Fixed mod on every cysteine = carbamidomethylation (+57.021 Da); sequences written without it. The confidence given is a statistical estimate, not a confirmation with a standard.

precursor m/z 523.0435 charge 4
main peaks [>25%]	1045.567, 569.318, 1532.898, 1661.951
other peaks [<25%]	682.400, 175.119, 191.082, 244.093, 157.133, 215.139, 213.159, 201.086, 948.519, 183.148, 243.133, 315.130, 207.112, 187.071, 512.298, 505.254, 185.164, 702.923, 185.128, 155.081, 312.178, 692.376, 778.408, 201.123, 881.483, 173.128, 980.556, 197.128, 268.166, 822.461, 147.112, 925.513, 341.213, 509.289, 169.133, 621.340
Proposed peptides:
- GGEALEGALRPLGSVLGSIHR | 0.99
Explained intensity: 60% | Bonds covered: 11 of 20 | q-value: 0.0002 | Taxon: Streptomyces rimosus | Residues the ladder does not order: G1-E3, G7-A8, L9-L12, G13-V15, S18-I19
Peak identities:
175.119	y1
312.178	y2
512.298	y4
569.318	y5
682.400	y6
925.513	y9
702.923	y13^2
1532.898	y15
1661.951	y16
244.093	b3
315.130	b4
822.461	y16-H2O^2
157.133	AL-CO internal
173.128	SI-CO internal
185.128	AL internal
185.164	VL-CO internal
187.071	GE internal
201.086	EA internal
201.123	SI internal
213.159	VL internal
215.139	LE-CO internal
243.133	LE internal
268.166	PLG internal

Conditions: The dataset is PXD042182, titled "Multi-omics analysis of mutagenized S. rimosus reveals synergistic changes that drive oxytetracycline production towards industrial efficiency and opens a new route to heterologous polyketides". Sample: Streptomyces rimosus subsp. rimosus. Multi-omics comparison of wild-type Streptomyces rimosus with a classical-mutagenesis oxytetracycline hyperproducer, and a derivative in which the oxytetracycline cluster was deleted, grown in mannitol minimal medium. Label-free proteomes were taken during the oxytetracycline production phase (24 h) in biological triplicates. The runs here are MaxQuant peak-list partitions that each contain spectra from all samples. Conditions of this sample: material: cells. Digestion enzyme: trypsin. Recorded on Q Exactive HF. Peaks come from MaxQuant's processed lists, in which most multiply charged fragments are given as 1+.